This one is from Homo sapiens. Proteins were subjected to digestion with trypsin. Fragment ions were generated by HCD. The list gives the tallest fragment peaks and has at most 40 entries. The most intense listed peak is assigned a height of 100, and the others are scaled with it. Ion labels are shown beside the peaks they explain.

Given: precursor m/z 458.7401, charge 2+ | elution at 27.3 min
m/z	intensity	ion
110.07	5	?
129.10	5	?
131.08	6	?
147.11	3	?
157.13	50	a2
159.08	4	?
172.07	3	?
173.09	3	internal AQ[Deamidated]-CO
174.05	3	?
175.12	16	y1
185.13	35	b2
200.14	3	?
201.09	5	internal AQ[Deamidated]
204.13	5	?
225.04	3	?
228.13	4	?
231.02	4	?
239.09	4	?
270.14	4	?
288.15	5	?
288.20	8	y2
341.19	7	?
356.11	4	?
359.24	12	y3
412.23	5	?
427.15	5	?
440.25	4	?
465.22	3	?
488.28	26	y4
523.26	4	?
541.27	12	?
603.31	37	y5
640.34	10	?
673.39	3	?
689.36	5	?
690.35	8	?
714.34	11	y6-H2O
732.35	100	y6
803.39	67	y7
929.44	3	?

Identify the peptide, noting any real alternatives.
LAQ[Deamidated]DEALR
Match confidence: 0.99

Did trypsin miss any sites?
None.

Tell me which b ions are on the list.
b2.

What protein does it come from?
Testis-specific serine kinase substrate (TSKS, Q9UJT2), residues 521 to 528.